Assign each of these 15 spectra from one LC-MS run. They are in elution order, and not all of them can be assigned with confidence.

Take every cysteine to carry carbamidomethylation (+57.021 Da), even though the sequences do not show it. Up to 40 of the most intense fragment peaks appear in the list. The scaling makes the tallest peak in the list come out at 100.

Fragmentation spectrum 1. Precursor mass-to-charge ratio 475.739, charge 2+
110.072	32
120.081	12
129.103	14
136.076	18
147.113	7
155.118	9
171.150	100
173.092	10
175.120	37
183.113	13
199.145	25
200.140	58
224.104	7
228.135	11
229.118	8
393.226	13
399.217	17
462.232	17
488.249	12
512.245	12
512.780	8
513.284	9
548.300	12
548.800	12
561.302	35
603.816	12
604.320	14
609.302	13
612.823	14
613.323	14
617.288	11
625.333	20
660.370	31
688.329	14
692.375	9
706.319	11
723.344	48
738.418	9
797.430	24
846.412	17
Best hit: NLNTDAFR, probability 75%; or none of these, probability 25%
Ions assigned: 120.081 Imm-F, 175.120 y1, 200.140 a2, 228.135 b2, 393.226 y3, 609.302 y5, 706.319 y6-17, 723.344 y6
Probably mixed in: ERPELLAESPER [z=3] - 488.249 y4, 512.245 b4, 617.288 y5, 625.333 b5, 688.329 y6, 738.418 b6

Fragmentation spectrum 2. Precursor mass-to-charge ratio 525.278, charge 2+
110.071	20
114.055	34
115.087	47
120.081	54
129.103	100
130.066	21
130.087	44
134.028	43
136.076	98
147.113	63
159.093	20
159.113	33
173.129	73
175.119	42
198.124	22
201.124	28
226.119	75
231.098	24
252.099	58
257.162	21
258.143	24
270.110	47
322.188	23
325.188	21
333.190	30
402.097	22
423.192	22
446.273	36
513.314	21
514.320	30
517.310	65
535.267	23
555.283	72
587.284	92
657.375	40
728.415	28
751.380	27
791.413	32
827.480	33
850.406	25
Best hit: not identified

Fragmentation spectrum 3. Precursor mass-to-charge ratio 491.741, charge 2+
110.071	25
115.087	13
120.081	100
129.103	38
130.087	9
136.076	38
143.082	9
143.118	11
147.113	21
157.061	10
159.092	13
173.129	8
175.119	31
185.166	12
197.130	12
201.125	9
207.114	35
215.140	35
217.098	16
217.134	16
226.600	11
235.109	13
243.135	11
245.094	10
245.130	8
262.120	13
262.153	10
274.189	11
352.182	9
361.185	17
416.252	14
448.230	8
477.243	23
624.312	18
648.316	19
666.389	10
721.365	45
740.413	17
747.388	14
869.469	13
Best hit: FNPFTGSGR, probability 80%; or none of these, probability 20%
Ions assigned: 120.081 Imm-F, 175.119 y1, 245.094 b2-17, 262.120 b2, 352.182 y7-18^2, 361.185 y7^2, 477.243 y5, 624.312 y6, 721.365 y7

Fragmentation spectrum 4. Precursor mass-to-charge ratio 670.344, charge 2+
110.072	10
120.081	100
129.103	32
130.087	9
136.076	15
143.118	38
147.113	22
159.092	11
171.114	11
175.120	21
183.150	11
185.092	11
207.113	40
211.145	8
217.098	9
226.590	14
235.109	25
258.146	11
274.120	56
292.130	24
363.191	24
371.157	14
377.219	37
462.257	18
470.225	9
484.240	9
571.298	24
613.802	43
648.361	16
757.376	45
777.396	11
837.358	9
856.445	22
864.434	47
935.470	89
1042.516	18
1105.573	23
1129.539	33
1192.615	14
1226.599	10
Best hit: FSGIASESVVSEK, probability 99%
Theoretical neutral mass: 1338.6667 Da; Intensity explained: 62%
Ions assigned: 120.081 Imm-F, 129.103 y1-18, 130.087 y1-17, 143.118 int. GI-28, 147.113 y1, 171.114 int. GI, 207.113 a2, 217.098 b2-18, 235.109 b2, 258.146 y2-18, 274.120 b3-18, 292.130 b3, 363.191 y3, 462.257 y4, 648.361 y6, 777.396 y7, 864.434 y8, 935.470 y9, 1105.573 y11, 1192.615 y12

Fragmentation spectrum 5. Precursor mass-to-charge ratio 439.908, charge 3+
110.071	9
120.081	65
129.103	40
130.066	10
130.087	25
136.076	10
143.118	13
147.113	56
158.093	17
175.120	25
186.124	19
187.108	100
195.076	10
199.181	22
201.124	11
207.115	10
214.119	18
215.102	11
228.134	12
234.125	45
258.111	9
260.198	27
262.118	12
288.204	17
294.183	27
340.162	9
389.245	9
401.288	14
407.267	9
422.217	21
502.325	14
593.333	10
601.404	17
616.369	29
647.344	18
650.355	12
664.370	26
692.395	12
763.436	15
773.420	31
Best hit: none found

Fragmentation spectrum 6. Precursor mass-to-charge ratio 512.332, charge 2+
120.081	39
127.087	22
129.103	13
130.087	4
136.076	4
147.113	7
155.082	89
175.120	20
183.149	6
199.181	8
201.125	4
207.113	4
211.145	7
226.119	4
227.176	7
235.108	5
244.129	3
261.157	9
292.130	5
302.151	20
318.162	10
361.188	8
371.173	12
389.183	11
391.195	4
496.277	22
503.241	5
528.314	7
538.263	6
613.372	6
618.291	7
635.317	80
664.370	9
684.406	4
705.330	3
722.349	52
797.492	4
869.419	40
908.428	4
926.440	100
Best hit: LLIAPIAQGK, probability 65%; or none of these, probability 35%
Ions assigned: 129.103 y1-18, 130.087 y1-17, 147.113 y1, 199.181 a2, 227.176 b2, 613.372 y6, 684.406 y7, 797.492 y8

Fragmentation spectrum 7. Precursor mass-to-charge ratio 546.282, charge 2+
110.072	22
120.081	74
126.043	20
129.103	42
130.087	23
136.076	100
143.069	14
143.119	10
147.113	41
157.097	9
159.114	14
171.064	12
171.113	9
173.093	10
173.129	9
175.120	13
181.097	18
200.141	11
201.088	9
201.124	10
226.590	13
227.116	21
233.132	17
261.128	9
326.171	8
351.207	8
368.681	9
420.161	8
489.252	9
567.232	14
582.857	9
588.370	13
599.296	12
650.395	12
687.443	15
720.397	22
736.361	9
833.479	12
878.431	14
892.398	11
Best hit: no peptide assigned

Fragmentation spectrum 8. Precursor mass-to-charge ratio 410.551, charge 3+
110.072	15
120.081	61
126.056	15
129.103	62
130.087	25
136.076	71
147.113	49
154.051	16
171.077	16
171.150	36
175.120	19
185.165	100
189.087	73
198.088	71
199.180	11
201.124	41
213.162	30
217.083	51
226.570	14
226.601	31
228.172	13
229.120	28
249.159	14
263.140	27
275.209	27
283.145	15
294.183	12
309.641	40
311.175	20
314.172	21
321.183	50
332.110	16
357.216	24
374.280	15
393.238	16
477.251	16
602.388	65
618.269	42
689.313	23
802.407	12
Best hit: IYFDHFIFK, probability 65%; or none of these, probability 35%
Ions assigned: 110.072 Imm-H, 120.081 Imm-F, 129.103 y1-18, 130.087 y1-17, 136.076 Imm-Y, 147.113 y1, 249.159 a2, 294.183 y2, 477.251 y7^2

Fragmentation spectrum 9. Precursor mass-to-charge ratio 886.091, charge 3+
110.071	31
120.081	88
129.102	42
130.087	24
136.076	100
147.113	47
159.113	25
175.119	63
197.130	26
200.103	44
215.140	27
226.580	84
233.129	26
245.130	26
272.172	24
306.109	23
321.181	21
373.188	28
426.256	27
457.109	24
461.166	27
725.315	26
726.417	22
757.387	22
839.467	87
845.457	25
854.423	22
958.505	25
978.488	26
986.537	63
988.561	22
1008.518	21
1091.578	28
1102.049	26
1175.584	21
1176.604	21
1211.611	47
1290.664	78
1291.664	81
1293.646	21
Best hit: none found

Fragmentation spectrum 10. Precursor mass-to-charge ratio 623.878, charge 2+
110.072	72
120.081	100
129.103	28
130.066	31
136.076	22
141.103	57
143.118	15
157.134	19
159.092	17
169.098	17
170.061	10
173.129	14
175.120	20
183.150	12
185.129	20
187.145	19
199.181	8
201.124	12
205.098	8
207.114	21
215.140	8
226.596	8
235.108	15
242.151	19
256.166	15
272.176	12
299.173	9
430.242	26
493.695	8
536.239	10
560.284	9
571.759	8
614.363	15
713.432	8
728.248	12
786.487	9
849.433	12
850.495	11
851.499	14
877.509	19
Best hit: SFLLTIQVTPK, probability 25%; or AYLLKLQEIR, probability 10%; or none of these, probability 65%
Ions assigned (top candidate): 120.081 Imm-F, 129.103 y1-18, 207.114 a2, 235.108 b2, 786.487 y7

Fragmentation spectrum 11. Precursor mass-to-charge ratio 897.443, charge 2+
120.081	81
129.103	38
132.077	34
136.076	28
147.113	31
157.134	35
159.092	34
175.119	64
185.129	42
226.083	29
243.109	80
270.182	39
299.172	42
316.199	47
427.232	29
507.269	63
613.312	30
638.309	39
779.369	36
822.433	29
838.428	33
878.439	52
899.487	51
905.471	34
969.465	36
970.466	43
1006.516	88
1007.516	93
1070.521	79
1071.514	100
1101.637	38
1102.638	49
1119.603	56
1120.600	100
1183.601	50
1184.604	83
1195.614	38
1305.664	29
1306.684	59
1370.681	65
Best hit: unassigned

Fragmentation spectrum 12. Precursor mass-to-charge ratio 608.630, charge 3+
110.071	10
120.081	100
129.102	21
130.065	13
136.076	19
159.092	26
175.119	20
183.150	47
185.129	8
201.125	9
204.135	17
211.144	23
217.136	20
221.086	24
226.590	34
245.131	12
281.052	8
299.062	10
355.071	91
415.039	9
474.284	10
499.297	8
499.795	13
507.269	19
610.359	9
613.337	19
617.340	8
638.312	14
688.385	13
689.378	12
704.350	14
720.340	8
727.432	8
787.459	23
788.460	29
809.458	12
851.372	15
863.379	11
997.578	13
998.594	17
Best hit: no reliable match

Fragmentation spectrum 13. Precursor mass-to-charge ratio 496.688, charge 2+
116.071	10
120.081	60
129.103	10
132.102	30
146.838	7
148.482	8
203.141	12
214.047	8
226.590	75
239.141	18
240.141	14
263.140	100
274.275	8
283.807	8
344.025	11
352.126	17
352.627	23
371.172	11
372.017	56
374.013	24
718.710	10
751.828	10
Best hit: not identified

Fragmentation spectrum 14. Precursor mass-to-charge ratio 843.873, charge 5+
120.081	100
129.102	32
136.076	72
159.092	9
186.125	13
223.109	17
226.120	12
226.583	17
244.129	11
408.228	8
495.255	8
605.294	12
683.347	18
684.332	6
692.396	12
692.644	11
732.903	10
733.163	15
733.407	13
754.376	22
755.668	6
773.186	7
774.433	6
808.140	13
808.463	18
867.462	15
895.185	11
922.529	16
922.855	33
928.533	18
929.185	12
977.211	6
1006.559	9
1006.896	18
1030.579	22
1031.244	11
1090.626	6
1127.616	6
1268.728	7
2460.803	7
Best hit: DKPVALSIVQARLVGLAHFSVGYIFTYAAFLIASTSGKFG, probability 90%
Theoretical neutral mass: 4214.2932 Da; Intensity explained: 54%
Ions assigned: 120.081 Imm-F, 136.076 Imm-Y, 186.125 int. GK, 223.109 y2, 226.120 b2-18, 244.129 b2, 408.228 y4, 495.255 y5, 683.347 y7, 754.376 y8, 808.140 b23^3, 867.462 y9, 928.533 b26^3, 1006.559 b28^3, 1006.896 b28^3 M+1, 1127.616 y11

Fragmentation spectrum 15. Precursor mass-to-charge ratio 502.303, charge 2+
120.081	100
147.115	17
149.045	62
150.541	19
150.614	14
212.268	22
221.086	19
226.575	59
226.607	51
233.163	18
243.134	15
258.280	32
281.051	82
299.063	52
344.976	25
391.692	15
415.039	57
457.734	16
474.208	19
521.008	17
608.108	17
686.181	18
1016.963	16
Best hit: no reliable match

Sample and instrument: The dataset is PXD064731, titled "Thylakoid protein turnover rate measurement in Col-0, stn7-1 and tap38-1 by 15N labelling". The sample was sourced from Arabidopsis thaliana. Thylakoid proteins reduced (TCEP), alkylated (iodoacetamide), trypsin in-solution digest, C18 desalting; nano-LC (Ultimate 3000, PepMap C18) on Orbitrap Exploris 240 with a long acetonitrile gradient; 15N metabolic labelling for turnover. Sample conditions: strain: Col-0; genotype: wild type; treatment: 15N metabolic labelling. Enzyme: trypsin. The peptide ions were fragmented by HCD; the mass spectrometer was Orbitrap Exploris 240.